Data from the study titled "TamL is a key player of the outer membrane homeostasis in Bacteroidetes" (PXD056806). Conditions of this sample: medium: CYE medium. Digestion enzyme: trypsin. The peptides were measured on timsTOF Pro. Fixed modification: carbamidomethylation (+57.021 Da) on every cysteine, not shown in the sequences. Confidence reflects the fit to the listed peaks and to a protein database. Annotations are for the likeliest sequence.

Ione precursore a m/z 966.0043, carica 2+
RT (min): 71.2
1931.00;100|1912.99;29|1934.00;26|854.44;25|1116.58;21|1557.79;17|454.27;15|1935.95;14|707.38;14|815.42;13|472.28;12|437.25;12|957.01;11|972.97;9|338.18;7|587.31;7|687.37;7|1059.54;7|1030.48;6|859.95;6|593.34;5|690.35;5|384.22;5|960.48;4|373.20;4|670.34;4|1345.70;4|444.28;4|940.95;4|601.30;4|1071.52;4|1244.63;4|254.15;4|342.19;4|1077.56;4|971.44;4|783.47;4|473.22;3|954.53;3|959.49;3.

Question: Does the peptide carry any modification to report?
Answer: None to report.

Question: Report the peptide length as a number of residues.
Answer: A total of 17 residues.

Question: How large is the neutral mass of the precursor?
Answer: From (m/z − 1.00728) × 2 we get 1929.994 Da.

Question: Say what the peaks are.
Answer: 338.18 [y2 +YR], 437.25 [y3 +V], 593.34 [y5 +GV], 707.38 [y6 +N], 854.44 [y7 +F], 1116.58 [y9 +YV], 1244.63 [y10 +Q], 1345.70 [y11 +T], 373.20 [b4], 472.28 [b5 +V], 687.37 [b7 +NT], 815.42 [b8 +Q], 1077.56 [b10 +YV], 254.15 [b3-H2O], 454.27 [b5-H2O], 670.34 [b7-NH3], 960.48 [b9-H2O], 1059.54 [b10-H2O], 444.28 [a5], 957.01 [precursor-H2O++], 1931.00 [precursor]

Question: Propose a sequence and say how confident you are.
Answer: TLGTVNTQYVFNGVVYR - 99%

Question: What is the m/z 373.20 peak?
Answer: The peak at m/z 373.20 belongs to b4, i.e. the first 4 residues (TLGT), charge 1+.

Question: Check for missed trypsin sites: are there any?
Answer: Zero.

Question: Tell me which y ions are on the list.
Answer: y2, y3, y5, y6, y7, y9, y10 and y11.

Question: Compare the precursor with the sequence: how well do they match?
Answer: The expected m/z is 966.0047, making the error -0.4 ppm.